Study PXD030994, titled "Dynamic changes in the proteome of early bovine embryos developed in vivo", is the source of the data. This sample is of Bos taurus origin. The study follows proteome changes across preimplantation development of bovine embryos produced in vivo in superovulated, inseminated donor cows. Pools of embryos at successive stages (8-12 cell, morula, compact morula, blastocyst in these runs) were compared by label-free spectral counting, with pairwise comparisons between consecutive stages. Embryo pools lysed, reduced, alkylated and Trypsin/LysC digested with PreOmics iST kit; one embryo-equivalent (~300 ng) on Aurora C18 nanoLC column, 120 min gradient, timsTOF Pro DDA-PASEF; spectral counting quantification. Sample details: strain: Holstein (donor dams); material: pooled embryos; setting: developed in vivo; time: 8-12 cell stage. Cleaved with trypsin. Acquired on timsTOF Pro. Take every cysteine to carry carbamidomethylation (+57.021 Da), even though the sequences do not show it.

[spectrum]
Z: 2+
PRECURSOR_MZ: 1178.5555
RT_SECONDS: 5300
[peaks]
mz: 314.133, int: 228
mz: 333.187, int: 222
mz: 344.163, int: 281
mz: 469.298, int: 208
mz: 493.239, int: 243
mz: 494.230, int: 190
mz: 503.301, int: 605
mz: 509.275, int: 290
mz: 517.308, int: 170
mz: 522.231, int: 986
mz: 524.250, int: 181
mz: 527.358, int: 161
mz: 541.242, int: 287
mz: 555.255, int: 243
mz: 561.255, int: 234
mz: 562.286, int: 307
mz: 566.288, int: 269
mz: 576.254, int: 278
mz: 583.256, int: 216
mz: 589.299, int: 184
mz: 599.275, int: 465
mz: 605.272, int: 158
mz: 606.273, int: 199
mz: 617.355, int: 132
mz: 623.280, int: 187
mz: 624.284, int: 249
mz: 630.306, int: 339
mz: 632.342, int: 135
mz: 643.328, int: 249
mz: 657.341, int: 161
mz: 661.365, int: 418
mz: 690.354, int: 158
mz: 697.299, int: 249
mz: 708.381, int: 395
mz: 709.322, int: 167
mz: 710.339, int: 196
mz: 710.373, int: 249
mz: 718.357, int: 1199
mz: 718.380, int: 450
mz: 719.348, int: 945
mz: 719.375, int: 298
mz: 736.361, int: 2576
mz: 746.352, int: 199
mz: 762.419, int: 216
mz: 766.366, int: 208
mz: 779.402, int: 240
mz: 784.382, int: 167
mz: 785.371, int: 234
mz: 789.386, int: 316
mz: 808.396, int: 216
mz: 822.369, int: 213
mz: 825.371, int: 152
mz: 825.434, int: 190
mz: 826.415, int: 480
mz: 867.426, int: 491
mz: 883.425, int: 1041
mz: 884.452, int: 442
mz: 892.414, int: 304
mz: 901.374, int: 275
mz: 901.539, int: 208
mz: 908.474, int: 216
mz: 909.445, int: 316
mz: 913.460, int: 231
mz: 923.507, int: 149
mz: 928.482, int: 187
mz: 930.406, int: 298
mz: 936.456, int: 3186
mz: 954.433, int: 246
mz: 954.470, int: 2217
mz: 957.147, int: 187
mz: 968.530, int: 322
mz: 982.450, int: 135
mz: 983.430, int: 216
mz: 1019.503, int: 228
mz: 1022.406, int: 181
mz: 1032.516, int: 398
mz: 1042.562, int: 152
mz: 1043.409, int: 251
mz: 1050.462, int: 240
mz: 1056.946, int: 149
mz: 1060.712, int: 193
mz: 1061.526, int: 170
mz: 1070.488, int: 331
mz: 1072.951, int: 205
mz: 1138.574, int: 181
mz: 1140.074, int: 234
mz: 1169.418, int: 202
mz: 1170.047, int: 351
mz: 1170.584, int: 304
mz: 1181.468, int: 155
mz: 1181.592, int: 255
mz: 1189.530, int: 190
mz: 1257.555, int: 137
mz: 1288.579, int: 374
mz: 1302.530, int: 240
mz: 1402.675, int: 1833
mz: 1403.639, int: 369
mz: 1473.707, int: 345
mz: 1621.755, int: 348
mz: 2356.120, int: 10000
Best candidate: FM(+15.99)VQTIFAPPNISDM(+15.99)EAVWK
Posterior probability: 90%
Modifications: oxidation on M2 and oxidation on M15 | Elemental formula: C108H162N24O31S2 | Error: -13.4 ppm | Matched intensity: 58% | Organism: Bos taurus | Neutral mass: 2355.096 Da | Stretches of unproven order: F1-Q4, P9-M15, A17-V18, W19-K20
Matched peaks:
333.187: y2
503.301: y4
632.342: y5
1402.675: y12
1473.707: y13
867.426: y15++
522.231: b4
623.280: b5
736.361: b6
883.425: b7
954.470: b8
1288.579: y11-NH3
909.445: y16-NH3++
605.272: b5-H2O
718.357: b6-H2O
719.348: b6-NH3
936.456: b8-H2O
1170.047: precursor-NH3++
2356.120: precursor